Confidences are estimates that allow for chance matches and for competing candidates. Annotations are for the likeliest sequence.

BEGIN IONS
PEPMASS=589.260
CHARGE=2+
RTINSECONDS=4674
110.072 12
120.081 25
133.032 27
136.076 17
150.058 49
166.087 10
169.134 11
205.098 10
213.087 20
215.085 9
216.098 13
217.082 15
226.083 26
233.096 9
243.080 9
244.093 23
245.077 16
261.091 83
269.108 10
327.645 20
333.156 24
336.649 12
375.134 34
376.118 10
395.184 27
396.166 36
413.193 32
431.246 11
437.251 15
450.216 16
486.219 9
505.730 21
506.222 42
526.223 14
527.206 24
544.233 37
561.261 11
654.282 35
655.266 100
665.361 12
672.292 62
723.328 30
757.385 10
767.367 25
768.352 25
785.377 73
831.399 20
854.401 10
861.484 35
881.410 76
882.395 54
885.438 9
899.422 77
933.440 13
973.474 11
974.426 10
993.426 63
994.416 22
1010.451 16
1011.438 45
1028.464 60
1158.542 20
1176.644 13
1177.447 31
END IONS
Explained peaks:
b5-NH3 655.266
y2-H2O 261.091
b7 899.422
b7-H2O 881.410
b6 785.377
b5 672.292
b8 1028.464
b7-NH3 882.395
y1 150.058
b8-NH3 1011.438
y4 506.222
b4 544.233
b3-NH3 396.166
b5-H2O 654.282
y3-H2O 375.134
b3 413.193
b3-H2O 395.184
NE-H2O internal 226.083
b6-H2O 767.367
b6-NH3 768.352
imm. F 120.081
b4-NH3 527.206
NE internal 244.093
b8-H2O^2 505.730
b5-H2O^2 327.645
b7^2 450.216
b8-H2O 1010.451
b4-H2O 526.223
NE-CO internal 216.098
b5^2 336.649
imm. H 110.072
HM internal 269.108
y3-NH3 376.118
a6 757.385
Candidate: QFHMQLNEM
Confidence: confident
Modifications: none
Bonds covered: 6 of 8
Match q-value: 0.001
Measured neutral mass: 1176.505 Da

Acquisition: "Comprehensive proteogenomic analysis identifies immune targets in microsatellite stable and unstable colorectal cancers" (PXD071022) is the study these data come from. The sample material stems from Homo sapiens. The sample: material: primary tumor tissue (sigmoid colon); clinical group: colon adenocarcinoma; extract: HLA class I peptides (W6/32 immunoprecipitation). No protease was added before measurement. The experiment used Orbitrap Ascend as its mass spectrometer.